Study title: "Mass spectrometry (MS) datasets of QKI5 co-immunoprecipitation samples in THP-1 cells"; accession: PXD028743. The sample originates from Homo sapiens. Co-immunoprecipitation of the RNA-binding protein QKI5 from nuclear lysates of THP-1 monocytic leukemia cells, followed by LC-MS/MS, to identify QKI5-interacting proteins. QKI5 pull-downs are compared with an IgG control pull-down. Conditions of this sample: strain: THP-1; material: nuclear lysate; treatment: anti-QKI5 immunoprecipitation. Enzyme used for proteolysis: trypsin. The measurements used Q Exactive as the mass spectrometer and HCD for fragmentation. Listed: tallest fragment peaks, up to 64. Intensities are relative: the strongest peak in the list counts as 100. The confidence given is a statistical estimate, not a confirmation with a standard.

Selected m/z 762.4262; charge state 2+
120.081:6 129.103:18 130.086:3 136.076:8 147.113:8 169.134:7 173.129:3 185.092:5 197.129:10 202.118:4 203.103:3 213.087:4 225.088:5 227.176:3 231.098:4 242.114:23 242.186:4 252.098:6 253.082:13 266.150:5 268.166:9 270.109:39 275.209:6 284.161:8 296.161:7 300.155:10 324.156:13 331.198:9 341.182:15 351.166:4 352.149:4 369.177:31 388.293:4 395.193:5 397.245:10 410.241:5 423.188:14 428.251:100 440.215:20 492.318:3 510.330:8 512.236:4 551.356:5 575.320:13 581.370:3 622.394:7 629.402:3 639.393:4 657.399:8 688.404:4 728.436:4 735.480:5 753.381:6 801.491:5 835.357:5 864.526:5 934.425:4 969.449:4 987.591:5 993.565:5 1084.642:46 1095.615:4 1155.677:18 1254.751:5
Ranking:
  GDPVAPSVLLFPPSK | 0.99
Elemental formula: C72H114N16O20 | Precursor error: -1.1 ppm | Explained intensity: 72% | Bond coverage: 10 of 14 | Order not fixed by the main ion series: G1-P3, S7-V8, P13-S14
Peaks accounted for: {"120.08": "Imm-F", "129.10": "y(1)-H2O", "130.09": "y(1)-NH3", "147.11": "y(1)", "169.13": "internal-PV-CO", "185.09": "internal-PS", "197.13": "internal-PV", "213.09": "internal-DP", "227.18": "internal-LL", "242.11": "a(3)", "252.10": "b(3)-H2O", "266.15": "internal-PSV-H2O", "268.17": "internal-PVA", "270.11": "b(3)", "284.16": "internal-PSV", "331.20": "y(3)", "341.18": "a(4)", "351.17": "b(4)-H2O", "369.18": "b(4)", "397.25": "internal-PSVL", "410.24": "y(4)-H2O", "428.25": "y(4)", "440.22": "b(5)", "510.33": "internal-PSVLL", "575.32": "y(5)", "657.40": "internal-PSVLLF", "688.40": "y(6)", "801.49": "y(7)", "987.59": "y(9)", "1084.64": "y(10)", "1155.68": "y(11)", "1254.75": "y(12)"}